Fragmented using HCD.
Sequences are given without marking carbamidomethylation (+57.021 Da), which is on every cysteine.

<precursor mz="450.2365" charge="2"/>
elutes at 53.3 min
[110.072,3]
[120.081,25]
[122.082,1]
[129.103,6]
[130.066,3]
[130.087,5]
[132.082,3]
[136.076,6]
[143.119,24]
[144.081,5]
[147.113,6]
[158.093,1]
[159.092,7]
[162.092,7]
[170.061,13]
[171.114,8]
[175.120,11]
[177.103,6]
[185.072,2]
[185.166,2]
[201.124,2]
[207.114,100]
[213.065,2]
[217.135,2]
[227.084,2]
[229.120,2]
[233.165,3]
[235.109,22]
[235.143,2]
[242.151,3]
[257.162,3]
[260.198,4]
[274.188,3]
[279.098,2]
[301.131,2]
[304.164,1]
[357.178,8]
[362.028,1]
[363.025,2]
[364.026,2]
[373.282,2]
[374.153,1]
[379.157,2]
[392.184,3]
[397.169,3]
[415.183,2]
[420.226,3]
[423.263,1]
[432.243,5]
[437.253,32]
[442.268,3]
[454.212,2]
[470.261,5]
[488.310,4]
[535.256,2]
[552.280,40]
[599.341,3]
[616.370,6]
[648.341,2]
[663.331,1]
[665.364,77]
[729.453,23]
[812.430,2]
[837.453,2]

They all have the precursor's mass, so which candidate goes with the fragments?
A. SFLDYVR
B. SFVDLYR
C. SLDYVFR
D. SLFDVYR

Choose A, SFLDYVR. Match counts for b and y ions: 7 for A, 4 for B, 3 for C and 5 for D.

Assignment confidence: 99%
Peak labels:
mz,ion
175.12,y1
274.19,y2
437.25,y3
552.28,y4
665.36,y5
812.43,y6
235.11,b2
158.09,y1-NH3
257.16,y2-NH3
420.23,y3-NH3
535.26,y4-NH3
648.34,y5-NH3
207.11,a2
201.12,int LD-CO
229.12,int LD
279.10,int DY
392.18,int LDY
120.08,Imm-F
136.08,Imm-Y